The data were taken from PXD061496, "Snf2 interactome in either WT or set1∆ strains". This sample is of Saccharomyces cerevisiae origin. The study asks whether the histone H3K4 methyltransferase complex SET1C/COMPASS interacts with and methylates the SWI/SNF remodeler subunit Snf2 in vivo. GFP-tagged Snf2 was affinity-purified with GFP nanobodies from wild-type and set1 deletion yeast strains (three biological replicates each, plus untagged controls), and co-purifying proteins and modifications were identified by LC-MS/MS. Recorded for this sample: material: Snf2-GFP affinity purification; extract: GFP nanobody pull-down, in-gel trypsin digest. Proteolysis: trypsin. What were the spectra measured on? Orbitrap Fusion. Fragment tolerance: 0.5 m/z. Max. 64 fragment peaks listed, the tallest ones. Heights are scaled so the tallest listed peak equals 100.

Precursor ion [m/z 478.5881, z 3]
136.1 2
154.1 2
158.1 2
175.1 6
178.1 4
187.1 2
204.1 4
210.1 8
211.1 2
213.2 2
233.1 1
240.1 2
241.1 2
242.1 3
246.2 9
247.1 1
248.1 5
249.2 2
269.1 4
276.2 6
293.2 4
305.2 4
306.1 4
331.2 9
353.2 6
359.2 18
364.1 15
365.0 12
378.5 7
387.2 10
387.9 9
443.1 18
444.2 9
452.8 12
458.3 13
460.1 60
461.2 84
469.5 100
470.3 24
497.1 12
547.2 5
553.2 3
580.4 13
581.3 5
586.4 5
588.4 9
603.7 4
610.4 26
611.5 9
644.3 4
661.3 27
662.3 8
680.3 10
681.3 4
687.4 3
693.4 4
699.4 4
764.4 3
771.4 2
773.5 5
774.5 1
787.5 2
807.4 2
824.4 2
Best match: RLLNLYND(+57.02)NNK
Estimated confidence: likely
Lower-ranked matches: RLLNLYNDNNK(+57.02) - unlikely
Localization is not certain.
Observed mass: 1432.742 Da
Fragment matches for the first candidate:
136.1 2 Y immonium
154.1 2 n/a
158.1 2 n/a
175.1 6 n/a
178.1 4 n/a
187.1 2 n/a
204.1 4 n/a
210.1 8 n/a
211.1 2 n/a
213.2 2 n/a
233.1 1 n/a
240.1 2 n/a
241.1 2 n/a
242.1 3 a2
246.2 9 n/a
247.1 1 n/a
248.1 5 n/a
249.2 2 n/a
269.1 4 n/a
276.2 6 n/a
293.2 4 n/a
305.2 4 n/a
306.1 4 n/a
331.2 9 y5^2
353.2 6 n/a
359.2 18 n/a
364.1 15 n/a
365.0 12 n/a
378.5 7 n/a
387.2 10 b6^2
387.9 9 n/a
443.1 18 n/a
444.2 9 n/a
452.8 12 n/a
458.3 13 n/a
460.1 60 n/a
461.2 84 n/a
469.5 100 y7^2
470.3 24 n/a
497.1 12 n/a
547.2 5 y4
553.2 3 n/a
580.4 13 n/a
581.3 5 n/a
586.4 5 n/a
588.4 9 n/a
603.7 4 n/a
610.4 26 b5
611.5 9 b5 iso1
644.3 4 n/a
661.3 27 y5
662.3 8 y5 iso1
680.3 10 n/a
681.3 4 n/a
687.4 3 n/a
693.4 4 n/a
699.4 4 n/a
764.4 3 n/a
771.4 2 n/a
773.5 5 b6
774.5 1 b6 iso1
787.5 2 n/a
807.4 2 n/a
824.4 2 y6